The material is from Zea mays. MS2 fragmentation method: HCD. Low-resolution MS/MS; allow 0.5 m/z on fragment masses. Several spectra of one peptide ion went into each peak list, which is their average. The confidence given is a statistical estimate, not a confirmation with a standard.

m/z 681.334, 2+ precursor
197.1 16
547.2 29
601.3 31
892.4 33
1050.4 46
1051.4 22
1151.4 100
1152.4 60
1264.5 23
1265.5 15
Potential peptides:
#1 PLTSADVMEVDGK - 0.90
Modified residues: none
Chemical formula: C57H96N14O22S
Share of listed intensity explained: 88%
Bond coverage: 5 of 12
Annotated peaks:
197.1 16 unknown
547.2 29 y(5)
601.3 31 unknown
892.4 33 y(8)
1050.4 46 y(10)
1051.4 22 y(10) isotope
1151.4 100 y(11)
1152.4 60 y(11) isotope
1264.5 23 y(12)
1265.5 15 y(12) isotope